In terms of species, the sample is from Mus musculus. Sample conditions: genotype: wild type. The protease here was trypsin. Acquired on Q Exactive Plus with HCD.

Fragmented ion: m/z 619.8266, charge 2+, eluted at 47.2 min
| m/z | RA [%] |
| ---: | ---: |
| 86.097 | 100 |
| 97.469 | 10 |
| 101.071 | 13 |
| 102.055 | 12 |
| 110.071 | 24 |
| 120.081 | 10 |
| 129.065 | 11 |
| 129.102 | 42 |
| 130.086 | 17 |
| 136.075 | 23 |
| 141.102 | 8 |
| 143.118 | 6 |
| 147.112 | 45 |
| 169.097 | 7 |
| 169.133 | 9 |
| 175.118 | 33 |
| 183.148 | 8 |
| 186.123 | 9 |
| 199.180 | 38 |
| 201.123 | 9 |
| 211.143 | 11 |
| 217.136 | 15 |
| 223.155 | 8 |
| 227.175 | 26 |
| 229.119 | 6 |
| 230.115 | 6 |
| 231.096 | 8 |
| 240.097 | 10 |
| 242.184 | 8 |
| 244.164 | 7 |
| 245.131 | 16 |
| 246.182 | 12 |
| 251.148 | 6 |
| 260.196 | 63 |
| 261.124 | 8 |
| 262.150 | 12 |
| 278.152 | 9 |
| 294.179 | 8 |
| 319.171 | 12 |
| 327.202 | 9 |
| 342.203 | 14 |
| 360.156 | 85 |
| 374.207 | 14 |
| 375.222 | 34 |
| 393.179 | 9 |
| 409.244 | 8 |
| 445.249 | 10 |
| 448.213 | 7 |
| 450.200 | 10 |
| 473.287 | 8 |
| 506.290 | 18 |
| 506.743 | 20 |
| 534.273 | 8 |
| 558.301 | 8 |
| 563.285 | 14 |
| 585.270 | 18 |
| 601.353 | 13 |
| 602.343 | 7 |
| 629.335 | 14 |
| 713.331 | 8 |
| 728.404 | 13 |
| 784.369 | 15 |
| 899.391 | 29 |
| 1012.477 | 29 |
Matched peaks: y1 +R (175.118) | y3 +SG (319.171) | y4 +E (448.213) | y5 +H (585.270) | y6 +Q (713.331) | y7 +A (784.369) | y8 +D (899.391) | y8^2+ (450.200) | y9 +L (1012.477) | y9^2+ (506.743) | y10^2+ +L (563.285) | b2 +IL (227.175) | a2 (199.180) | internal-LLD (342.203) | Imm-L/I (86.097) | Imm-Q (101.071) | Imm-E (102.055) | Imm-H (110.071)
Call: ILLDAQHESGR
ID confidence: secure
Also possible: n/a
Mods: none; Formula: C52H87N17O18; Precursor error: -2.3 ppm; Explained intensity: 38%; Bonds covered: 9 of 10; Protein's organism: Mus musculus